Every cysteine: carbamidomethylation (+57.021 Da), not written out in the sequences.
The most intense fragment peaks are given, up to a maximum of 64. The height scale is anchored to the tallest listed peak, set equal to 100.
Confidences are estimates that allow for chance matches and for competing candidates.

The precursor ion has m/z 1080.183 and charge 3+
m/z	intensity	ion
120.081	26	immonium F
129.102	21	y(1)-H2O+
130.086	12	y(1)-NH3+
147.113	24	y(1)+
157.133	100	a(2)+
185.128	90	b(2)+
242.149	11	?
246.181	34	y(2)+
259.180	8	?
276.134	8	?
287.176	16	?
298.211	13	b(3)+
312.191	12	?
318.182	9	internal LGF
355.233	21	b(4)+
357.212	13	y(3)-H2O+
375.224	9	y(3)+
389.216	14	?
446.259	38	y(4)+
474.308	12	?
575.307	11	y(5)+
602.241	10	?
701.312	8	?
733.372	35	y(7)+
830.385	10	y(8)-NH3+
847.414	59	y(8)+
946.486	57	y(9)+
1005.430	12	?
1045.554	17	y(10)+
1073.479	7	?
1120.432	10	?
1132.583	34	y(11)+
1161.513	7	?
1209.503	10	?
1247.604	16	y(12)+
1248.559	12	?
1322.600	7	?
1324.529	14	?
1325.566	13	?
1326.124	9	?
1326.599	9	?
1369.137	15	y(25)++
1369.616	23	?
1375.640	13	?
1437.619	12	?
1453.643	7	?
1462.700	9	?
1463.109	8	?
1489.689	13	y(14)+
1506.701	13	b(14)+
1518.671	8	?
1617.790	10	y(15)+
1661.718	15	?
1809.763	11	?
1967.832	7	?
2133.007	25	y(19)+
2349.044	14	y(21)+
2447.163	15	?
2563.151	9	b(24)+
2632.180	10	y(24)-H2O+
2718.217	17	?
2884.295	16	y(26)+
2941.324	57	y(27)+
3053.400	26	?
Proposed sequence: ALLGFSSDVTDREDDKNQDSVVNGTEAEVK, 99%
Modifications: none; Formula: C134H216N38O55; Theoretical neutral mass: 3237.5273 Da; Intensity explained: 68%; Observed mass: 3237.527 Da; Order not fixed by the main ion series: A1-L2, S6-V9, T10-D11, R12-D14, N17-Q18

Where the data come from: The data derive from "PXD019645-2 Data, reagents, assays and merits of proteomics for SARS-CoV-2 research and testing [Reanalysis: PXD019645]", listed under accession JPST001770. Proteolysis: trypsin. The mass spectrometer used for acquisition was Orbitrap Fusion Lumos.